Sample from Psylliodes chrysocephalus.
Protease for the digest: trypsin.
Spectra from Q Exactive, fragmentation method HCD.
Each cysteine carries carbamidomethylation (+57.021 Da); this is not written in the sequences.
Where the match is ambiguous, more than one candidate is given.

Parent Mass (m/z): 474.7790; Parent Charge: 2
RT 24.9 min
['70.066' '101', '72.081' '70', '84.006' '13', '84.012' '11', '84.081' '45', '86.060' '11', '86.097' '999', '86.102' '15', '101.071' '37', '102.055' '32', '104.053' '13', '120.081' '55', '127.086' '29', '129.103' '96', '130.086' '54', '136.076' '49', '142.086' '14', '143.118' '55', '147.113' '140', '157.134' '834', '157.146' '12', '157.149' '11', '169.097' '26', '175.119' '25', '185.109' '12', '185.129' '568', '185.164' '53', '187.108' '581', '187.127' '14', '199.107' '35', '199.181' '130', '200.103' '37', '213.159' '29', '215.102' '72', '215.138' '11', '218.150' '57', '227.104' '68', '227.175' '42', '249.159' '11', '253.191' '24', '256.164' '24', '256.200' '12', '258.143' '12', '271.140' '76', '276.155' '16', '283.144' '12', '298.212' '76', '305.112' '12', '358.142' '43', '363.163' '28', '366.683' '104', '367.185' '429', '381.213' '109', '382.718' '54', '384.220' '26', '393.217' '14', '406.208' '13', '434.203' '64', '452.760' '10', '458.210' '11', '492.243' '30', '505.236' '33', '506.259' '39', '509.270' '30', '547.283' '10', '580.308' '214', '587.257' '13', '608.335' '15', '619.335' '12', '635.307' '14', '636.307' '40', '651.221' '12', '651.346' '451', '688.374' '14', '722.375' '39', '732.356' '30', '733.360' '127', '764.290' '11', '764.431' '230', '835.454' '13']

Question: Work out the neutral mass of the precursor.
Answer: (m/z − 1.00728) × 2 = 947.543 Da.

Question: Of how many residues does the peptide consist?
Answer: It contains 9 residues.

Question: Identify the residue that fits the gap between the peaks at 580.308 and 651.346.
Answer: Delta = 71.038; match: alanine (A) (residue mass 71.037).

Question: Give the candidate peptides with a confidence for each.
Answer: ALIAAQYAK (high)

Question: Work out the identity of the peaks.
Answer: {"imm K-NH3": 84.081, "imm L/I": 86.097, "imm Q": 101.071, "y(1)-H2O": 129.103, "y(1)-NH3": 130.086, "imm Y": 136.076, "y(1)": 147.113, "a(2)": 157.134, "b(2)": 185.129, "int LI-CO": 199.181, "int AQ": 200.103, "y(2)": 218.150, "int LI": 227.175, "int IAA": 256.164, "int AAQ": 271.140, "b(3)": 298.212, "y(3)": 381.213, "y(7)^2": 382.718, "int AAQY": 434.203, "y(4)-NH3": 492.243, "y(4)": 509.270, "y(5)": 580.308, "y(6)": 651.346, "y(7)": 764.431}

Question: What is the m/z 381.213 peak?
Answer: That's y(3) at m/z 381.213, in other words the last 3 residues (YAK), charge 1+.

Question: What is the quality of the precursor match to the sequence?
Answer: Calc. m/z 474.7793, error -0.6 ppm.

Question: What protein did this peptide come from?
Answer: Elongation factor 1-gamma (PSYICH_LOCUS10838, A0A9P0D676), residues 18 to 26.